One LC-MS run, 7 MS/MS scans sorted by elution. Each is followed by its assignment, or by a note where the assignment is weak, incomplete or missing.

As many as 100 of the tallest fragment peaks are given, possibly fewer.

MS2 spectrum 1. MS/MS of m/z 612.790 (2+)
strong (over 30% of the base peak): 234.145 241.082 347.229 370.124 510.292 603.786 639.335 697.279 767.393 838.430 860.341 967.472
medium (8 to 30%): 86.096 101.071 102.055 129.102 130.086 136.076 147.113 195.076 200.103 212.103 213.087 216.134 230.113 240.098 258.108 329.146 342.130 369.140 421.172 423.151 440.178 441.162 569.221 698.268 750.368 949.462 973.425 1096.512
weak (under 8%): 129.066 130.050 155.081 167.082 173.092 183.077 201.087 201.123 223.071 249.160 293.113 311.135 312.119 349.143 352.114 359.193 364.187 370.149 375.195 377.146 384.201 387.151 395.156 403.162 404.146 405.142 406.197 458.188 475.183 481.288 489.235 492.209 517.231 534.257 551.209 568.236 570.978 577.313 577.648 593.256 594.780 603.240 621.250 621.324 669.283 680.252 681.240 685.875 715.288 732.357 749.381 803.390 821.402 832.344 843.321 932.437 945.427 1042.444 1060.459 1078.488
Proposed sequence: no reliable match
Neutral mass: 1223.565 Da

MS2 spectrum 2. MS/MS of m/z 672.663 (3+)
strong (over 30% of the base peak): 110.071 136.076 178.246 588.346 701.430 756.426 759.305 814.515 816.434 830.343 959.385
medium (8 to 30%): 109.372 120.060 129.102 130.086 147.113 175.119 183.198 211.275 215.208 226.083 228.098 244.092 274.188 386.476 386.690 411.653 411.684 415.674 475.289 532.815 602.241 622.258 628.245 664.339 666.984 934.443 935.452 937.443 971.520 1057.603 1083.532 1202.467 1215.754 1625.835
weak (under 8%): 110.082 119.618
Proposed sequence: HNGYTEGAENELIEK[Carbamidomethyl]VR
Confidence: medium, 70%
Close rivals: anything else (very low, 30%)
Neutral mass: 2014.967 Da
Peak assignments:
| m/z | ion |
|---|---|
| 110.07 | Imm-H |
| 136.08 | Imm-Y |
| 175.12 | y1 |
| 226.08 | internal-EN-H2O |
| 244.09 | internal-EN |
| 274.19 | y2 |
| 415.67 | b8++ |
| 588.35 | y4 |
| 666.98 | parent-NH3+++ |
| 701.43 | y5 |
| 759.31 | b7 |
| 814.52 | y6 |
| 830.34 | b8 |
| 959.39 | b9 |
| 1057.60 | y8 |
| 1202.47 | b11 |

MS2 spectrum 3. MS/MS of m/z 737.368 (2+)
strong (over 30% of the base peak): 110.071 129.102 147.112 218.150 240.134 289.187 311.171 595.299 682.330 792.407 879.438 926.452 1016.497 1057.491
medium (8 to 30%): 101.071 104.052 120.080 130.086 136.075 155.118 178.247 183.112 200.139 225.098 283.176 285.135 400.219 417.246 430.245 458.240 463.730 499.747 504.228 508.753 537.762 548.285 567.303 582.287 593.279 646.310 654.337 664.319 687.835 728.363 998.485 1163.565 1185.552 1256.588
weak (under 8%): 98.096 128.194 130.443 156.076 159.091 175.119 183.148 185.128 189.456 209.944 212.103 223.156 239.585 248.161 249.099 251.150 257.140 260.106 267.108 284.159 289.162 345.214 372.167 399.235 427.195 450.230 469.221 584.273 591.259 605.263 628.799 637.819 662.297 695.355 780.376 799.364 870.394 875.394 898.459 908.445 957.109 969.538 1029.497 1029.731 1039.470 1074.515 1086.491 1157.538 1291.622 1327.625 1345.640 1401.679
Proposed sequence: [Delta:H(2)C(2)]-VGGAFHSPFMQAAK
Confidence: low, 45%
Close rivals: anything else (low, 55%)
Neutral mass: 1472.721 Da
Peak assignments:
| m/z | ion |
|---|---|
| 98.10 | a1 |
| 101.07 | Imm-Q |
| 104.05 | Imm-M |
| 110.07 | Imm-H |
| 120.08 | Imm-F |
| 129.10 | y1-H2O |
| 130.09 | y1-NH3 |
| 147.11 | y1 |
| 155.12 | a2 |
| 183.11 | b2 |
| 200.14 | y2-H2O |
| 218.15 | y2 |
| 225.10 | internal-HS |
| 240.13 | b3 |
| 257.14 | internal-FH-CO |
| 260.11 | internal-MQ |
| 283.18 | a4 |
| 285.14 | internal-FH |
| 289.19 | y3 |
| 311.17 | b4 |
| 372.17 | internal-FHS |
| 399.24 | y4-H2O |
| 400.22 | y4-NH3 |
| 417.25 | y4 |
| 430.25 | a5 |
| 458.24 | b5 |
| 463.73 | b9++ |
| 469.22 | internal-FHSP |
| 499.75 | y9-H2O++ |
| 504.23 | internal-PFMQ |
| 508.75 | y9++ |
| 548.29 | y5 |
| 567.30 | a6 |
| 582.29 | y10++ |
| 584.27 | b11-H2O++ |
| 593.28 | b11++ |
| 595.30 | b6 |
| 628.80 | b12++ |
| 646.31 | y12++ |
| 654.34 | a7 |
| 664.32 | b13++ |
| 682.33 | b7 |
| 695.36 | y6 |
| 728.36 | parent-H2O++ |
| 792.41 | y7 |
| 879.44 | y8 |
| 898.46 | a9 |
| 908.45 | b9-H2O |
| 926.45 | b9 |
| 998.49 | y9-H2O |
| 1016.50 | y9 |
| 1029.50 | a10 |
| 1057.49 | b10 |
| 1163.57 | y10 |
| 1185.55 | b11 |
| 1256.59 | b12 |
| 1291.62 | y12 |
| 1327.63 | b13 |

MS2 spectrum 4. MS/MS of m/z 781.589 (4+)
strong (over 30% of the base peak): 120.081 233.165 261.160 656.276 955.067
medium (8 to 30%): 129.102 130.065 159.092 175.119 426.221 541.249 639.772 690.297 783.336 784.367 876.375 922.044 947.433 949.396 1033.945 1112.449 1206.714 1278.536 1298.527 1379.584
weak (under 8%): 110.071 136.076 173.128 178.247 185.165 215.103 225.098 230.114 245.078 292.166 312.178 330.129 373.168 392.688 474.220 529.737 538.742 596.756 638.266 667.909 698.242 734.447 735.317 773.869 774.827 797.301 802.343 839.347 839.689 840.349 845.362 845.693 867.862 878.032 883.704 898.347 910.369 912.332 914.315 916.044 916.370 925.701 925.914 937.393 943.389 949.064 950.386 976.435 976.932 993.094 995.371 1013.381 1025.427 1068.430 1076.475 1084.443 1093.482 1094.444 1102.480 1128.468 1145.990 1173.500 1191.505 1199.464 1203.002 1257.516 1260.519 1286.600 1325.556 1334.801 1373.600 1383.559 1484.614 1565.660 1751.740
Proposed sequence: FIVDDENSHDTVWWTSDEYKN[Deamidated]DNHR
Confidence: high, 99%
Close rivals: -
Mods: deamidation on N21 | Cleavages seen: 23 of 24 | Neutral mass: 3122.327 Da
Peak assignments:
| m/z | ion |
|---|---|
| 110.07 | Imm-H |
| 120.08 | Imm-F |
| 136.08 | Imm-Y |
| 159.09 | Imm-W |
| 175.12 | y1 |
| 215.10 | internal-VD |
| 225.10 | internal-SH |
| 233.17 | a2 |
| 245.08 | internal-DE |
| 261.16 | b2 |
| 292.17 | internal-YK |
| 312.18 | y2 |
| 330.13 | internal-VDD |
| 373.17 | internal-WW |
| 392.69 | y6++ |
| 426.22 | y3 |
| 474.22 | y7++ |
| 529.74 | y8-H2O++ |
| 538.74 | y8++ |
| 541.25 | y4 |
| 638.27 | y5-H2O |
| 639.77 | y10++ |
| 656.28 | y5 |
| 690.30 | y11++ |
| 735.32 | y17+++ |
| 774.83 | y12-NH3++ |
| 783.34 | y12++ |
| 784.37 | y6 |
| 802.34 | y19+++ |
| 845.36 | y20+++ |
| 845.69 | y20+++ 13C |
| 867.86 | y13-NH3++ |
| 876.38 | y13++ |
| 883.70 | y21+++ |
| 922.04 | y22+++ |
| 925.91 | y14++ |
| 947.43 | y7 |
| 955.07 | y23+++ |
| 976.44 | y15++ |
| 976.93 | y15++ 13C |
| 1025.43 | y16-NH3++ |
| 1033.95 | y16++ |
| 1076.48 | y8 |
| 1102.48 | y17++ |
| 1145.99 | y18++ |
| 1173.50 | y9-H2O |
| 1191.51 | y9 |
| 1260.52 | y10-H2O |
| 1278.54 | y10 |
| 1379.58 | y11 |
| 1565.66 | y12 |
| 1751.74 | y13 |

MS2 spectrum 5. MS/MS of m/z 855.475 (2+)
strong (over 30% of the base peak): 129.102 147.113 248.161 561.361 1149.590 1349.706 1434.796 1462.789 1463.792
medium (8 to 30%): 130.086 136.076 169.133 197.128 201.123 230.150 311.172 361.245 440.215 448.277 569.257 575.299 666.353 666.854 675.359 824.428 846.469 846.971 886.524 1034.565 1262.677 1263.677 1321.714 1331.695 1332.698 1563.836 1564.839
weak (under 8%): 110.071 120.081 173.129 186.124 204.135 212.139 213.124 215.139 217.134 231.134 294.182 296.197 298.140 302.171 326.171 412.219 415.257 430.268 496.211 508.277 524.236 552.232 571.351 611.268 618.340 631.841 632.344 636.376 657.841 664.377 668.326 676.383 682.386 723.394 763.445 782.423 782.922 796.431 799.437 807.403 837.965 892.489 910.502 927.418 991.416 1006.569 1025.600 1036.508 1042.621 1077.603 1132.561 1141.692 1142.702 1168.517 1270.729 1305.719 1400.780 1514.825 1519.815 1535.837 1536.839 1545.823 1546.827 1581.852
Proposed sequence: [Delta:H(2)C(2)]-IGNEEVRPIDISITK
Confidence: fairly high, 90%
Close rivals: -
Mods: an acetaldehyde adduct on the N-terminus | Cleavages seen: 12 of 14 | Neutral mass: 1708.935 Da
Peak assignments:
| m/z | ion |
|---|---|
| 129.10 | y1-H2O |
| 130.09 | y1-NH3 |
| 147.11 | y1 |
| 169.13 | a2 |
| 173.13 | internal-IS-CO |
| 197.13 | b2 |
| 201.12 | internal-IS |
| 215.14 | internal-IT |
| 230.15 | y2-H2O |
| 231.13 | y2-NH3 |
| 248.16 | y2 |
| 302.17 | internal-SIT |
| 311.17 | b3 |
| 326.17 | internal-PID |
| 361.25 | y3 |
| 412.22 | a4 |
| 415.26 | internal-ISIT |
| 430.27 | y4-H2O |
| 440.22 | b4 |
| 448.28 | y4 |
| 552.23 | b5-NH3 |
| 561.36 | y5 |
| 569.26 | b5 |
| 571.35 | y10++ |
| 575.30 | b10++ |
| 631.84 | b11++ |
| 632.34 | b11++ 13C |
| 666.35 | b12-H2O++ |
| 666.85 | b12-H2O++ 13C |
| 668.33 | b6 |
| 675.36 | b12++ |
| 676.38 | y6 |
| 782.42 | b14++ |
| 782.92 | b14++ 13C |
| 796.43 | a7 |
| 807.40 | b7-NH3 |
| 824.43 | b7 |
| 846.47 | parent-H2O++ |
| 846.97 | parent-NH3++ |
| 886.52 | y8 |
| 1006.57 | a9 |
| 1025.60 | y9-NH3 |
| 1034.57 | b9 |
| 1042.62 | y9 |
| 1132.56 | b10-NH3 |
| 1141.69 | y10 |
| 1142.70 | y10 13C |
| 1149.59 | b10 |
| 1262.68 | b11 |
| 1263.68 | b11 13C |
| 1270.73 | y11 |
| 1321.71 | a12 |
| 1331.70 | b12-H2O |
| 1332.70 | b12-H2O 13C |
| 1349.71 | b12 |
| 1434.80 | a13 |
| 1462.79 | b13 |
| 1463.79 | b13 13C |
| 1535.84 | a14 |
| 1536.84 | a14 13C |
| 1545.82 | b14-H2O |
| 1546.83 | b14-H2O 13C |
| 1563.84 | b14 |
| 1564.84 | b14 13C |

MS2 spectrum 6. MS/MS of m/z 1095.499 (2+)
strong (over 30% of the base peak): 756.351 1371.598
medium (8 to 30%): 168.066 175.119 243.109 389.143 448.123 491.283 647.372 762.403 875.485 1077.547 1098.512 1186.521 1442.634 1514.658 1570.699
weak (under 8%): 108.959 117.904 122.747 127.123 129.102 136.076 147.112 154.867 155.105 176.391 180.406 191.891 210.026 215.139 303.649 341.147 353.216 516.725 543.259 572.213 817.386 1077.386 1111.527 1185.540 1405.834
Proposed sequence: ITQNYQAGESLNDPFC[Propionamide]YR
Confidence: very low, 35%
Close rivals: anything else (medium, 65%)
Neutral mass: 2188.983 Da
Peak assignments:
| m/z | ion |
|---|---|
| 136.08 | Imm-Y |
| 175.12 | y1 |
| 215.14 | b2 |
| 243.11 | internal-QN |
| 756.35 | y5 |
| 1098.51 | y8 |
| 1185.54 | y9 |
| 1371.60 | y11 |
| 1442.63 | y12 |
| 1514.66 | b14-NH3 |
| 1570.70 | y13 |

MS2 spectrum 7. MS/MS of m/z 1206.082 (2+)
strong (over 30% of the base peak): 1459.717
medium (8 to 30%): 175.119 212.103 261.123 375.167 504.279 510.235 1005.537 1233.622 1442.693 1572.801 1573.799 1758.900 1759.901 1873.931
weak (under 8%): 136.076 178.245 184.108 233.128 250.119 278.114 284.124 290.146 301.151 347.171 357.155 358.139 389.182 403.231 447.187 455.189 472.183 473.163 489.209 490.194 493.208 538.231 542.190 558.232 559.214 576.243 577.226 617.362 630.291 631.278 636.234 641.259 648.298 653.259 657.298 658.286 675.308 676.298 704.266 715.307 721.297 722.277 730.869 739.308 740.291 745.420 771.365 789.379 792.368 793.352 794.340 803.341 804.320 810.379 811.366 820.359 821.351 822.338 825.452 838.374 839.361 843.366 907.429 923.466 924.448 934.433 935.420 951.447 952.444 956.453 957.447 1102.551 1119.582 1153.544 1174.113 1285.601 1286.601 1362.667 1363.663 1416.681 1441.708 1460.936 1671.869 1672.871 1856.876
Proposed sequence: YPNYN[Deamidated]SVIPENNPYQITIDR
Confidence: high, 99%
Close rivals: -
Mods: deamidation on N5 | Cleavages seen: 17 of 19 | Neutral mass: 2410.149 Da
Peak assignments:
| m/z | ion |
|---|---|
| 136.08 | Imm-Y |
| 175.12 | y1 |
| 184.11 | internal-PN-CO |
| 212.10 | internal-PN |
| 233.13 | a2 |
| 250.12 | internal-NY-CO |
| 261.12 | b2 |
| 278.11 | internal-NY |
| 290.15 | y2 |
| 347.17 | a3 |
| 357.16 | b3-H2O |
| 358.14 | b3-NH3 |
| 375.17 | b3 |
| 389.18 | internal-PYQ |
| 403.23 | y3 |
| 455.19 | internal-PENN |
| 489.21 | internal-NNPY |
| 490.19 | internal-PNYN[Deamidated] |
| 504.28 | y4 |
| 510.24 | a4 |
| 538.23 | b4 |
| 577.23 | internal-PNYN[Deamidated]S |
| 617.36 | y5 |
| 636.23 | b5-NH3 |
| 653.26 | b5 |
| 676.30 | internal-PNYN[Deamidated]SV |
| 715.31 | internal-PENNPY |
| 722.28 | b6-H2O |
| 740.29 | b6 |
| 745.42 | y6 |
| 811.37 | a7 |
| 821.35 | b7-H2O |
| 822.34 | b7-NH3 |
| 839.36 | b7 |
| 924.45 | a8 |
| 934.43 | b8-H2O |
| 935.42 | b8-NH3 |
| 952.44 | b8 |
| 1005.54 | y8 |
| 1102.55 | y9-NH3 |
| 1119.58 | y9 |
| 1233.62 | y10 |
| 1362.67 | y11 |
| 1363.66 | y11 13C |
| 1441.71 | y12-H2O |
| 1442.69 | y12-NH3 |
| 1459.72 | y12 |
| 1572.80 | y13 |
| 1573.80 | y13 13C |
| 1671.87 | y14 |
| 1672.87 | y14 13C |
| 1758.90 | y15 |
| 1759.90 | y15 13C |
| 1873.93 | y16 |

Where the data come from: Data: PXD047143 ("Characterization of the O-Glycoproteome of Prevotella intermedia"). This sample is of Prevotella intermedia ATCC 25611 = DSM 20706 origin. Sample details: strain: ATCC 25611. Digestion enzyme: trypsin. Tandem mass spectra were obtained on Orbitrap Fusion Lumos.